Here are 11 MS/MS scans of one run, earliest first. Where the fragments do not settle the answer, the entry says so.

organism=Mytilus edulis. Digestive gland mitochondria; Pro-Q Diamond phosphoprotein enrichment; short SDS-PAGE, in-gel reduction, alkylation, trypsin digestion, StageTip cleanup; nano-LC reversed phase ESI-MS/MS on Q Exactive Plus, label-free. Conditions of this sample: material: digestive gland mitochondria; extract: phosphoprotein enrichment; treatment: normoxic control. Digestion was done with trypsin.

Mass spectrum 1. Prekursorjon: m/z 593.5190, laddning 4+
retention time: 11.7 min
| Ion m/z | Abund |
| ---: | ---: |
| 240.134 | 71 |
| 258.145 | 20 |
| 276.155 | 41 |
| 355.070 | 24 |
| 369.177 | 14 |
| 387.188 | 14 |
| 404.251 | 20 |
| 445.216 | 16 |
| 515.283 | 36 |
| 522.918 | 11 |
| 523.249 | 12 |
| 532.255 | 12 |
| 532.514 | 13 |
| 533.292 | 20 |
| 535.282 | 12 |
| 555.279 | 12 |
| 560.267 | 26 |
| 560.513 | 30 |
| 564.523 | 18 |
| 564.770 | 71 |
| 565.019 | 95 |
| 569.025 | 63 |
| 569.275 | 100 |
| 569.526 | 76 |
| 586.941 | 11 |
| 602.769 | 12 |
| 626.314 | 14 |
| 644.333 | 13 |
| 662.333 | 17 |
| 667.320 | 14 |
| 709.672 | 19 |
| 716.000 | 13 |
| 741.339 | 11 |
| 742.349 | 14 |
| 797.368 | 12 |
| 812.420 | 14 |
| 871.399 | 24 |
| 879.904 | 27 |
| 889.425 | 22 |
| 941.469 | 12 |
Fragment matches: none made
Call: no peptide assigned

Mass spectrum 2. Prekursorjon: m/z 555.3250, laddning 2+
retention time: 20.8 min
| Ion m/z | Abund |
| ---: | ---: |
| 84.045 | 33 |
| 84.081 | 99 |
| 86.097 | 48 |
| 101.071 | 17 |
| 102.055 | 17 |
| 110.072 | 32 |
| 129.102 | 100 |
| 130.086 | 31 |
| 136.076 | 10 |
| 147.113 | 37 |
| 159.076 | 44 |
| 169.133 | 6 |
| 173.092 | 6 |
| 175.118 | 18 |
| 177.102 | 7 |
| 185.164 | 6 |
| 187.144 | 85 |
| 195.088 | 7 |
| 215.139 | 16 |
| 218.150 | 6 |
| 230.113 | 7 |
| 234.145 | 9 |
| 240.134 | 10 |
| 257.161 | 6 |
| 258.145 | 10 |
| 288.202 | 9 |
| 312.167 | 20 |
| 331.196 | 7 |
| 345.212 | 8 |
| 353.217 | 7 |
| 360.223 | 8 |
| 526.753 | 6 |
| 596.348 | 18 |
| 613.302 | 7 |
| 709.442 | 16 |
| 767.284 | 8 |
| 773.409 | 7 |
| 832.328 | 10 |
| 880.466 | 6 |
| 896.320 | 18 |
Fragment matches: none made
Call: no peptide assigned

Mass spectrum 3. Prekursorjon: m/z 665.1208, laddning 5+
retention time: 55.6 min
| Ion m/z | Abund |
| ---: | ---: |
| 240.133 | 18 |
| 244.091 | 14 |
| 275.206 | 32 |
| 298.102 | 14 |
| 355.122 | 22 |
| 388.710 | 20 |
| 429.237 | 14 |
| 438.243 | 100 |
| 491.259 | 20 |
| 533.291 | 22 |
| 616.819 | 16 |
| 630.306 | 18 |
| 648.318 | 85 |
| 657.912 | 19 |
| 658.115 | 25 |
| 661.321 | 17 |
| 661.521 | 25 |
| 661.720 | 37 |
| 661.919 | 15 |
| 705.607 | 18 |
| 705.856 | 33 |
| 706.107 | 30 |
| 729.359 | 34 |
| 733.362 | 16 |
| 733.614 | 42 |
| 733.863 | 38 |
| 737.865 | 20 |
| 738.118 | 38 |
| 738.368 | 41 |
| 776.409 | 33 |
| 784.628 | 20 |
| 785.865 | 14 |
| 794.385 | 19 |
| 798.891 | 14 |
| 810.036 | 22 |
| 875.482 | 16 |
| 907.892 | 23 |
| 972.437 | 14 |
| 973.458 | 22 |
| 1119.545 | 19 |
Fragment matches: none made
Call: not identified

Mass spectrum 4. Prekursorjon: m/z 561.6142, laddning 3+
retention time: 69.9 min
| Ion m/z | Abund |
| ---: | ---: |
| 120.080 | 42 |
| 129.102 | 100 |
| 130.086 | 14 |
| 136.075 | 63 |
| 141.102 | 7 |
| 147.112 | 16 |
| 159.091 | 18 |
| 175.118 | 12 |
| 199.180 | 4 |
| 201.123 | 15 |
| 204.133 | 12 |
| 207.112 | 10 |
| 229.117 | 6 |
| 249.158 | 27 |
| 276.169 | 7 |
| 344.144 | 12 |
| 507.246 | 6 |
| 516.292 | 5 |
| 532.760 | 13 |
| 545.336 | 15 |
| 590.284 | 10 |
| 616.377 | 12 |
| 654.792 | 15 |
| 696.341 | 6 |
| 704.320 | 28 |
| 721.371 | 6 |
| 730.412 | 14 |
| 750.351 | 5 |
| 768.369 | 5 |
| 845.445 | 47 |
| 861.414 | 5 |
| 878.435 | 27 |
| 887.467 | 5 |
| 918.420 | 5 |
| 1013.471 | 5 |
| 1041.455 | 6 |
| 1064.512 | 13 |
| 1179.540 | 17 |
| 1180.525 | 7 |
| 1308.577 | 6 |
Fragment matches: y1 +K = 147.112 | y10 = 1179.540 | y11 +E = 1308.577 | y11^2 = 654.792 | y12^2 +V = 704.320 | b2 +KF = 276.169 | y1-H2O = 129.102 | y1-NH3 = 130.086 | Imm-F = 120.080
Call: KFVEEQNFNNSAQK [0.35] / DITPDDDTPPAIGTVR [0.15] / anything else [0.50]
Different peptides fit this precursor.

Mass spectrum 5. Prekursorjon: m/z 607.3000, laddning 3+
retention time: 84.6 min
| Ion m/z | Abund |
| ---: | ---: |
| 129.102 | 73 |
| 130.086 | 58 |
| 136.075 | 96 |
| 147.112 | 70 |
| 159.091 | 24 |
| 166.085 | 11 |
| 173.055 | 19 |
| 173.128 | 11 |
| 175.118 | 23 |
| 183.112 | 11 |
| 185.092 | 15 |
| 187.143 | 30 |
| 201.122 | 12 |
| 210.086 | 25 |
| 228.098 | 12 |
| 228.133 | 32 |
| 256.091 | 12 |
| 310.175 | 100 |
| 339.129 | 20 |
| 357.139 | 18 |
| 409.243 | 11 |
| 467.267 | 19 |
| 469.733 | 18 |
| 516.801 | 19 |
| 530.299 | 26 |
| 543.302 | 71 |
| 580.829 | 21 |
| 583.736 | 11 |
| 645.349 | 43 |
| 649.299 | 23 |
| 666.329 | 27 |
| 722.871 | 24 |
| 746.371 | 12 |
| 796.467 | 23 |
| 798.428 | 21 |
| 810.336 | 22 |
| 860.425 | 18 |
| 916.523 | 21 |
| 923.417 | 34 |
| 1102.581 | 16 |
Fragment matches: none made
Call: unassigned

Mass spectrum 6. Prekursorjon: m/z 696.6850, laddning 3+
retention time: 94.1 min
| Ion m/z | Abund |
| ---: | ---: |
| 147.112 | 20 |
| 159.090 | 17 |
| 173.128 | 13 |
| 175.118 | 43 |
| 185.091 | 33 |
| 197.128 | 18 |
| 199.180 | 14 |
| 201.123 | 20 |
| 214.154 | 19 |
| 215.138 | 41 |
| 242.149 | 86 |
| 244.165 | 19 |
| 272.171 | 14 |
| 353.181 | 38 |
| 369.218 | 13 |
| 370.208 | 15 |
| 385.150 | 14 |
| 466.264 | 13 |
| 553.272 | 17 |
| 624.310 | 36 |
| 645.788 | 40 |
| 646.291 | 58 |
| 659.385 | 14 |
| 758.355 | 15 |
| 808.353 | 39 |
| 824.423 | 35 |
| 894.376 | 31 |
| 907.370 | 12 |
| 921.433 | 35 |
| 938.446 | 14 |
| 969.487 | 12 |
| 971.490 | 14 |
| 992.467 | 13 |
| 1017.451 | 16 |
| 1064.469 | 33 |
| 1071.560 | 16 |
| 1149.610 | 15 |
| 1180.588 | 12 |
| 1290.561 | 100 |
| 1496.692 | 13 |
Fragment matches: y1 +K = 147.112 | y7 = 894.376 | y9 +GI = 1064.469 | y11 +PE = 1290.561 | y11^2 = 645.788 | b17^2 = 971.490 | b2-H2O = 185.091 | int QLQ = 370.208 | y11^2 M+1 = 646.291
Call: TTIQLQLPEGISHYEAC[+57.0215]K [0.60] / anything else [0.40]

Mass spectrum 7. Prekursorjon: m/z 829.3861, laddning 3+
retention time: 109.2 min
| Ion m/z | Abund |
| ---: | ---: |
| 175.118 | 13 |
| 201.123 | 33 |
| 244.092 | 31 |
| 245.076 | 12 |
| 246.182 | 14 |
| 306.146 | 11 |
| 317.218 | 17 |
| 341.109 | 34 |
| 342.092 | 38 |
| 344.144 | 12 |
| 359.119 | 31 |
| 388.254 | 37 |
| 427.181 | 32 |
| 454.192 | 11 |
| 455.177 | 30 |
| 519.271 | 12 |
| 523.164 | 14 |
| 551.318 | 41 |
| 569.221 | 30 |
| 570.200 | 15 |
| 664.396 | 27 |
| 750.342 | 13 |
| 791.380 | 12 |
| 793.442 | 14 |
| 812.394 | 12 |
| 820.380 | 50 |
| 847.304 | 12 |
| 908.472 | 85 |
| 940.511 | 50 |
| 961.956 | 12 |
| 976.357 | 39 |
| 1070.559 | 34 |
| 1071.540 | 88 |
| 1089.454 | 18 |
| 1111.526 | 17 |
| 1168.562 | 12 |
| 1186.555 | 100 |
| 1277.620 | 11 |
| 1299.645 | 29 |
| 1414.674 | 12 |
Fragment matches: none made
Call: no reliable match

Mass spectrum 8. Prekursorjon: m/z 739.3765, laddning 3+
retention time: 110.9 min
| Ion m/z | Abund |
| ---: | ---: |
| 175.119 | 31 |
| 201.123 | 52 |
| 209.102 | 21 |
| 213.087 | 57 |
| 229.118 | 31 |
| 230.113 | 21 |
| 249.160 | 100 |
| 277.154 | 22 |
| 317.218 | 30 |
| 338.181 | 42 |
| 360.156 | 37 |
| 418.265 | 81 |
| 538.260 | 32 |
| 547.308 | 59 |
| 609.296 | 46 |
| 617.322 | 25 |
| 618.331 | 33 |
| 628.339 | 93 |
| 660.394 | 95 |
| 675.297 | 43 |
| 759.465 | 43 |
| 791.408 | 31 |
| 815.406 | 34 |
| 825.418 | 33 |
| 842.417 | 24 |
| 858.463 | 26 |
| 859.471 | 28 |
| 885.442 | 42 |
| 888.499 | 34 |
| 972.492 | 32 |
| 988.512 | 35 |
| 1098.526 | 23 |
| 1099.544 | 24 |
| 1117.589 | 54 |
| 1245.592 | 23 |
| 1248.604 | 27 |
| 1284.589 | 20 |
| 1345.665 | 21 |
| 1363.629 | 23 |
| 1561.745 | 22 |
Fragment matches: none made
Call: not identified

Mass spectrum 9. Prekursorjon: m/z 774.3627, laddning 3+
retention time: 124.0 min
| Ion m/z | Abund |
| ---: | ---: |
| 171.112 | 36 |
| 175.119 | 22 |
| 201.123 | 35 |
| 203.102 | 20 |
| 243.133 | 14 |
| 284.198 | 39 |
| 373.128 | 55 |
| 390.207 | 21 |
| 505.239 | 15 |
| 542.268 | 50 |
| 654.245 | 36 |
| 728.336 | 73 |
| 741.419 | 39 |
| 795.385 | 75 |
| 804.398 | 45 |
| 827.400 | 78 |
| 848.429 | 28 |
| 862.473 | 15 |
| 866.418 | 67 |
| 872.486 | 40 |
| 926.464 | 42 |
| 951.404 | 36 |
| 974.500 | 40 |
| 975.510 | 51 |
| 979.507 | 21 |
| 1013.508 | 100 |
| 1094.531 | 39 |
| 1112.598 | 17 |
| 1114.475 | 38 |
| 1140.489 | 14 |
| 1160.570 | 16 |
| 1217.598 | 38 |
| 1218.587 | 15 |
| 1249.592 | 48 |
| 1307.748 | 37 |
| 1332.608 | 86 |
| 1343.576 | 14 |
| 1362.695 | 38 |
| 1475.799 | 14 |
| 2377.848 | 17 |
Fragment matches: y7 = 795.385 | y8 +A = 866.418 | y9 +L = 979.507 | y10 +D = 1094.531 | b2 +TT = 203.102 | b8 = 951.404 | b9 +Y = 1114.475 | b12^2 +LDL = 728.336 | y8-H2O = 848.429 | int DKFN = 505.239
Call: TTDEDKFNYLDLATSSMLEK [0.90]
Precursor error: -5.1 ppm | From protein: Eukaryotic translation initiation factor 3 subunit H (MEDL_46888, A0A8S3TZM4)

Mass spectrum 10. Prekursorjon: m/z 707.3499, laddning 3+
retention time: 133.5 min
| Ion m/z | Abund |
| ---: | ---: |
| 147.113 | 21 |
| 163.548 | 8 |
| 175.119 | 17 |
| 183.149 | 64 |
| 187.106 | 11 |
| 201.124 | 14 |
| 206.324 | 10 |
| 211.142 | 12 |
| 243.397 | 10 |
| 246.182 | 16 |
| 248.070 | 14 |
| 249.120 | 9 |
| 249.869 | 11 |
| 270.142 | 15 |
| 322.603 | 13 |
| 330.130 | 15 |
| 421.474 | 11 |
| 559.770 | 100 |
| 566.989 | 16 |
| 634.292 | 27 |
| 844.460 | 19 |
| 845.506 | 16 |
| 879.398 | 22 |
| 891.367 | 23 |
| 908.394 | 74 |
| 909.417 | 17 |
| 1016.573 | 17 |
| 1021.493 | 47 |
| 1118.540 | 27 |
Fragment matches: none made
Call: unknown

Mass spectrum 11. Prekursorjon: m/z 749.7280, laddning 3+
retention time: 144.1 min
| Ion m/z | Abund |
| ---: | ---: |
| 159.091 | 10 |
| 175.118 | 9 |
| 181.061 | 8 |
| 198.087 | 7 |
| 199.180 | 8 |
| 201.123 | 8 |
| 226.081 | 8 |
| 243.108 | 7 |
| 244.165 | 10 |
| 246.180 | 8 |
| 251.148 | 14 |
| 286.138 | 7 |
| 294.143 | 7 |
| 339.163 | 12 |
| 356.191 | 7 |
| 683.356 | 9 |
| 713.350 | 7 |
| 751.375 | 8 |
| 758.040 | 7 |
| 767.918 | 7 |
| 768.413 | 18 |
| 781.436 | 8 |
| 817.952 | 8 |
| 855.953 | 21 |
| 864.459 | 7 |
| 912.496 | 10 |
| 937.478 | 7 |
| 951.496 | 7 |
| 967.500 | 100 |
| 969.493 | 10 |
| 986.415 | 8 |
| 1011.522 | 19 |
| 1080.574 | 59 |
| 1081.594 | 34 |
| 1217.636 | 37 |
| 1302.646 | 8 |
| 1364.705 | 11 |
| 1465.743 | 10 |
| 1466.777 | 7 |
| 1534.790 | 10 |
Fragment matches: none made
Call: unassigned